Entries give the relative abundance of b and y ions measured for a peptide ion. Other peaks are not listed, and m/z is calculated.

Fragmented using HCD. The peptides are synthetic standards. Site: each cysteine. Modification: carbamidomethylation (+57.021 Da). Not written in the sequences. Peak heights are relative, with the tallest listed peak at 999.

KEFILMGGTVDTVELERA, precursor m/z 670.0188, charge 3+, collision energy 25
246.156 117 y2
358.701 77 y6(2+)
375.199 183 y3
405.213 50 b3
466.738 65 y8(2+)
488.283 281 y4
518.297 114 b4
596.308 107 b11(2+)
617.325 999 y5
631.381 219 b5
646.831 157 b12(2+)
716.394 283 y6
760.887 54 b14(2+)
762.422 114 b6
817.429 223 b15(2+)
817.441 223 y7
819.443 84 b7
932.468 476 y8
960.001 86 b17(2+)
977.512 197 b9
1076.581 67 b10

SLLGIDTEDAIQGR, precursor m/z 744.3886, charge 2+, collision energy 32
175.119 38 y1
201.123 700 b2
232.140 141 y2
314.207 134 b3
360.199 189 y3
371.229 339 b4
445.222 7 y8(2+)
473.283 102 y4
484.313 38 b5
502.736 4 y9(2+)
544.320 327 y5
559.278 10 y10(2+)
587.789 3 y11(2+)
599.340 6 b6
644.331 32 y12(2+)
659.347 237 y6
788.390 192 y7
889.437 421 y8
944.457 4 b9
1004.464 999 y9
1015.494 5 b10
1117.548 180 y10
1174.570 688 y11
1287.654 141 y12

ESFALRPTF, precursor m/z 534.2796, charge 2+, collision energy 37
166.086 106 y1
217.082 86 b2
267.134 67 y2
364.187 210 y3
426.242 5 y7(2+)
435.187 15 b4
520.288 466 y4
633.372 792 y5
704.409 999 y6
801.425 4 b7
851.477 340 y7
902.473 4 b8
938.509 75 y8